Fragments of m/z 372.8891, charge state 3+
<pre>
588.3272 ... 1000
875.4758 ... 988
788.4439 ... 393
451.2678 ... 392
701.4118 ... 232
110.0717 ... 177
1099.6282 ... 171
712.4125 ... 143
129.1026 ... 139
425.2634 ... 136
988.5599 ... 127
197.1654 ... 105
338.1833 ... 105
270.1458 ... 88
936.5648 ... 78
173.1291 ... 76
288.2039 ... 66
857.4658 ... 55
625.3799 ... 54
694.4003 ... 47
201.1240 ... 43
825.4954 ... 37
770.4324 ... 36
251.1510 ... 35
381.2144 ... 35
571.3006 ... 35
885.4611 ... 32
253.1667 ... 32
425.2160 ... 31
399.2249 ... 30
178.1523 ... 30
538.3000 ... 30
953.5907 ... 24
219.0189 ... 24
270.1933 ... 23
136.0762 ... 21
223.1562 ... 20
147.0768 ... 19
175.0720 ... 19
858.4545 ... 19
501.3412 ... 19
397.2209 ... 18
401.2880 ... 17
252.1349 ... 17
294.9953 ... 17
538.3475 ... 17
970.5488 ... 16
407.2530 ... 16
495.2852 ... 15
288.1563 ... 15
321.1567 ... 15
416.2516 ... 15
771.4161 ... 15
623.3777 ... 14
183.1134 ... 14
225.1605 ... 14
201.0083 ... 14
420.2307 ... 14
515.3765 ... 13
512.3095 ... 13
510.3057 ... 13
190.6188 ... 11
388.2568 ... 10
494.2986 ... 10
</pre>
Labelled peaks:
ion	m/z
y4	588.33
y7	875.48
y6	788.44
y3	451.27
y5	701.41
imm H	110.07
y8	988.56
y2	338.18
int. ISS-H2O	270.15
int. IS-CO	173.13
y7-H2O	857.47
int. IS	201.12
y6-H2O	770.43
int. IH	251.15
y4-NH3	571.30
int. SSIH	425.22
b4-NH3	399.22
int. IR	270.19
imm Y	136.08
int. IH-CO	223.16
int. SS-CO	147.08
int. SS	175.07
y7-NH3	858.45
y8-H2O	970.55
int. HIR	407.25
int. ISS	288.16
y2-NH3	321.16
b4	416.25
y6-NH3	771.42
int. IS-H2O	183.11
b2-NH3	225.16
b5-NH3	512.31
a4	388.26
Interpretation: KISSIHIRY (prob. 0.99)
Mods: none; Formula: C51H85N15O13; Calculated mass: 1115.6451 Da; Error: +0.3 ppm; Backbone bonds with an ion: 7 of 8; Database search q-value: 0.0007; Protein: Intermembrane lipid transfer protein VPS13A (VPS13A, Q96RL7); Measured neutral mass: 1115.645 Da

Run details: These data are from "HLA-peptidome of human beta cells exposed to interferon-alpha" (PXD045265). Source organism: Homo sapiens. HLA-I immunoprecipitation with W6/32 antibody, peptides eluted in 10% acetic acid, fractionated by RP-HPLC (odd/even pools), analysed on Ultimate 3000 RSLCnano with Fusion Lumos, C18 column, DDA, label-free. The peptides went into the measurement without being digested by a protease.